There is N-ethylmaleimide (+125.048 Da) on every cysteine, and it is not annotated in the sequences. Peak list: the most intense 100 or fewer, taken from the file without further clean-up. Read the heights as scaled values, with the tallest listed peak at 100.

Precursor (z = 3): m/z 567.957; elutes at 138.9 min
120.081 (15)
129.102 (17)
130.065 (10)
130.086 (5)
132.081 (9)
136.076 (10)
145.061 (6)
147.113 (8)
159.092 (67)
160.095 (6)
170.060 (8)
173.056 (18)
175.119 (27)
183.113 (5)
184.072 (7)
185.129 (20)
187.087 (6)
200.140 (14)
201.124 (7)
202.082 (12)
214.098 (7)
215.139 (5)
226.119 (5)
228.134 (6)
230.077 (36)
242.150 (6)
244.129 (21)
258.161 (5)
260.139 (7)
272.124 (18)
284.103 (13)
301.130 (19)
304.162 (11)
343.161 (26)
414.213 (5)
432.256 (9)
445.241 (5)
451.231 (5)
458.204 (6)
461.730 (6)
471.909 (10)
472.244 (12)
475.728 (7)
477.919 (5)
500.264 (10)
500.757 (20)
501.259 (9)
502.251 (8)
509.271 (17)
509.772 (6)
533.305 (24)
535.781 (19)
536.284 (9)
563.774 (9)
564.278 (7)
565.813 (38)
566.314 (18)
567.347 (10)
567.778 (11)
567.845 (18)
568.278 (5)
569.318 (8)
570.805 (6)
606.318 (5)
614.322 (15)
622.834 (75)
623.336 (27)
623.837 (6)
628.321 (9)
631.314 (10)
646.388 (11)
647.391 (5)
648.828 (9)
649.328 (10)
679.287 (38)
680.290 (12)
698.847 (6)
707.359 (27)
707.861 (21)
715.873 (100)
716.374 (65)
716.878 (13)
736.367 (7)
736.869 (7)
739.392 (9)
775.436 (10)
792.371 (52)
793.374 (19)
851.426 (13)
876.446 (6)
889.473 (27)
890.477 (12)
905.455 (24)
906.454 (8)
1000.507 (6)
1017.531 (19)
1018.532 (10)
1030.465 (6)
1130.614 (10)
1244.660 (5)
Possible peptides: {"DGVWNLQNEITKER": "firm"}
Elemental formula: C73H116N22O25 | Intensity explained: 58% | Bonds covered: 12 of 13 | From protein: Pre-mRNA-processing-splicing factor 8 (Prp8, A1Z8U0) | Location: 1271-1284 | Organism: Drosophila melanogaster | Neutral mass: 1700.849 Da | Stretches of unproven order: D1-G2
Fragment ions: 145.06 = a2; 159.09 = imm. W; 160.10 = imm. W 13C; 173.06 = b2; 175.12 = y1; 200.14 = NL-CO internal; 215.14 = IT internal; 228.13 = NL internal; 242.15 = LQ internal; 244.13 = a3; 272.12 = b3; 301.13 = WN internal; 304.16 = y2; 414.21 = WNL internal; 432.26 = y3; 445.24 = y7^2; 458.20 = b4; 500.26 = y8-H2O^2; 500.76 = y8-NH3^2; 501.26 = y8-NH3^2 13C; 509.27 = y8^2; 509.77 = y8^2 13C; 533.31 = y4; 565.81 = y9^2; 566.31 = y9^2 13C; 614.32 = y10-NH3^2; 622.83 = y10^2; 623.34 = y10^2 13C; 623.84 = y10^2 13C2; 646.39 = y5; 647.39 = y5 13C; 707.36 = y11-NH3^2; 707.86 = y11-NH3^2 13C; 715.87 = y11^2; 716.37 = y11^2 13C; 716.88 = y11^2 13C2; 775.44 = y6; 851.43 = p^2; 889.47 = y7; 890.48 = y7 13C; 1000.51 = y8-NH3; 1017.53 = y8; 1018.53 = y8 13C; 1130.61 = y9; 1244.66 = y10

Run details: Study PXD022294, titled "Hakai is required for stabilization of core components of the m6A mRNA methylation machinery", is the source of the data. The sample derives from Drosophila melanogaster. Recorded for this sample: strain: S2R+; material: cells; genotype: control knockdown (lacZ dsRNA). Protein cleavage by trypsin. Setup: Q Exactive Plus, HCD.